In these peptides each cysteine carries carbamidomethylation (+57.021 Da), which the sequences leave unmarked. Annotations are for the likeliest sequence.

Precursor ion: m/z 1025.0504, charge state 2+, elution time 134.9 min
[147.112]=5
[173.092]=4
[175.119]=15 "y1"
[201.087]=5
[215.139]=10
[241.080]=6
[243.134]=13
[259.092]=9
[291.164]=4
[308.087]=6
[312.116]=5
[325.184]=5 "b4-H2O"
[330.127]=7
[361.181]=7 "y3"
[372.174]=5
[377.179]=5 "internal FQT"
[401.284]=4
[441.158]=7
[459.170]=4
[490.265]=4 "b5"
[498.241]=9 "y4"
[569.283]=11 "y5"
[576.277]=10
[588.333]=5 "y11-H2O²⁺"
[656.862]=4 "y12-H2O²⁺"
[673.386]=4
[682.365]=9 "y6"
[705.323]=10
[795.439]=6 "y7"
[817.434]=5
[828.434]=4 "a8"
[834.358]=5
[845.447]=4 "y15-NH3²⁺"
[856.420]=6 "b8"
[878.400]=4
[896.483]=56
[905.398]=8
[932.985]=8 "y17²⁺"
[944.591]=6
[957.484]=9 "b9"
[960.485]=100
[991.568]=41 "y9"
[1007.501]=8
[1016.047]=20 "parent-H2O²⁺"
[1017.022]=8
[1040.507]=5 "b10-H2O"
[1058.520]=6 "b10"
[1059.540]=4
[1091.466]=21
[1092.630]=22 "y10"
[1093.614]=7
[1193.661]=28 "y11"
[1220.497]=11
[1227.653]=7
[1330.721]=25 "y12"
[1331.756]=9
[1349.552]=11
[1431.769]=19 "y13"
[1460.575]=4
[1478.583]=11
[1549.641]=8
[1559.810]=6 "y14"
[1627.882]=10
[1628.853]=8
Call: AITGFQTHTTPVLLAHGER
Posterior probability: 99%
Molecular formula: C91H145N27O27
Backbone bonds with an ion: 13 of 18
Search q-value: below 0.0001
From protein: 26S proteasome non-ATPase regulatory subunit 2 (psmd2, Q6PHK7)
Observed mass: 2048.086 Da
Probable second peptide in the scan: IEEEAEEEGEAEEGGWEK [z=2] - 147.112 = y1, 243.134 = b2, 372.174 = b3, 576.277 = y5, 705.323 = y6, 834.358 = y7, 905.398 = y8, 1091.466 = y10, 1220.497 = y11, 1349.552 = y12, 1478.583 = y13

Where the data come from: Sample organism: Danio rerio. Sample conditions: material: whole brain homogenate. For digestion, trypsin was used. For these measurements the instrument was Q Exactive.